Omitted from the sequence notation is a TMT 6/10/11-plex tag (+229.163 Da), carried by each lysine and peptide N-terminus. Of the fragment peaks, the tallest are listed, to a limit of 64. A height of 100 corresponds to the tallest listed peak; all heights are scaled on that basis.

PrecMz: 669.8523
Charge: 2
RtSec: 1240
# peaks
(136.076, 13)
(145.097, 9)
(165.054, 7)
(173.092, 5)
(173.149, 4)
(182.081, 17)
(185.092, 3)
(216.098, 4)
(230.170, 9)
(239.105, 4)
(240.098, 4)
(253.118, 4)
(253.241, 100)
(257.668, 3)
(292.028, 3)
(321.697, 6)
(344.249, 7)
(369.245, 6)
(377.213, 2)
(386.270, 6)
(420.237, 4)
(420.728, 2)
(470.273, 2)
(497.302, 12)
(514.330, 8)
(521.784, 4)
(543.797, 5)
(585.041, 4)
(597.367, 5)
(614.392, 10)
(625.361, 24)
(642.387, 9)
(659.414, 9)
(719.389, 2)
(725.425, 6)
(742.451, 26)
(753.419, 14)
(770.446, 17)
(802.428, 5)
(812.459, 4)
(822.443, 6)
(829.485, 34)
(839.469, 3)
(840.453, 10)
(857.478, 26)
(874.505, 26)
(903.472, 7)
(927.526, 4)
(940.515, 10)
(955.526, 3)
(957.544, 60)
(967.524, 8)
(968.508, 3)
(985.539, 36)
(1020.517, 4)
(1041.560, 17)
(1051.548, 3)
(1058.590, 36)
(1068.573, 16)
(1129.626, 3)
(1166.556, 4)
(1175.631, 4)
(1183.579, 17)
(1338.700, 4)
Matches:
1. RQQQSQTAY, probability 99%
Modifications: only the fixed ones; Molecular formula: C53[13C]4H92N17[15N]O19; Monoisotopic mass: 1337.6891 Da; Mass error: +0.7 ppm; Explained intensity: 52%; Bonds covered: 8 of 8; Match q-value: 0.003; Termini: one end was not made by the enzyme; Order not fixed by the main ion series: none
Assignments:
- 182.08: y(1)
- 253.12: y(2)
- 386.27: b(1)
- 514.33: b(2)
- 642.39: b(3)
- 770.45: b(4)
- 857.48: b(5)
- 985.54: b(6)
- 543.80: b(7)^2+
- 497.30: b(2)-NH3
- 625.36: b(3)-NH3
- 753.42: b(4)-NH3
- 377.21: b(4)-NH3^2+
- 839.47: b(5)-H2O
- 840.45: b(5)-NH3
- 420.24: b(5)-H2O^2+
- 420.73: b(5)-NH3^2+
- 967.52: b(6)-H2O
- 968.51: b(6)-NH3
- 1068.57: b(7)-H2O
- 614.39: a(3)
- 742.45: a(4)
- 829.49: a(5)
- 957.54: a(6)
- 1338.70: precursor
- 136.08: imm. Y
- 230.17: cleaved tag

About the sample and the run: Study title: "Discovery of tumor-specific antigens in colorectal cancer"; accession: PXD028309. The sample originates from Homo sapiens. The study searches for MHC class I-presented tumor-specific antigens in colorectal cancer using a proteogenomic approach with personalized RNA-seq databases. Immunopeptidomes were profiled from colorectal cancer cell lines (four TMT-multiplexed technical replicates per line) and from patient tumors with matched normal adjacent tissue multiplexed in one run per patient. Recorded for this sample: material: colon tissue (tumor and matched normal adjacent tissue); clinical group: colorectal cancer patient; extract: MHC class I immunoprecipitation (W6/32); tmt channels: normal adjacent tissue (126) and tumor (127N). The proteins underwent trypsin digestion. Analysis was carried out on Orbitrap Exploris 480.